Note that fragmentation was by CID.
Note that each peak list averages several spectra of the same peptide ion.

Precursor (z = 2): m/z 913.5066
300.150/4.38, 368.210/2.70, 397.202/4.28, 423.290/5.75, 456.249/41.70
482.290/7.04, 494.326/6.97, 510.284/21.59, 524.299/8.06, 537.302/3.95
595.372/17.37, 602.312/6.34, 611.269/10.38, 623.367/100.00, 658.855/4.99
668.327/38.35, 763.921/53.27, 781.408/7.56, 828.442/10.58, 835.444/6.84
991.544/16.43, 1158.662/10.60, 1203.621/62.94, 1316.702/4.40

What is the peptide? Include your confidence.
VAEPLLPDPLLPDPPSR (99%)

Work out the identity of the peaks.
b3 (300.150), b4 (397.202), y4 (456.249), a5 (482.290), b5 (510.284), a6 (595.372), y11 2+ (602.312), b6 (623.367), y12 2+ (658.855), y6 (668.327), y14 2+ (763.921), y7 (781.408), y15 2+ (828.442), b8 (835.444), y9 (991.544), b11 (1158.662), y11 (1203.621), y12 (1316.702)

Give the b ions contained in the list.
b3, b4, b5, b6, b8 and b11.

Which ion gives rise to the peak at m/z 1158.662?
You are looking at b11 at m/z 1158.662, which corresponds to the first 11 residues (VAEPLLPDPLL), charge 1+.

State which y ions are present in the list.
y4, y6, y7, y9, y11, y12, y14 and y15.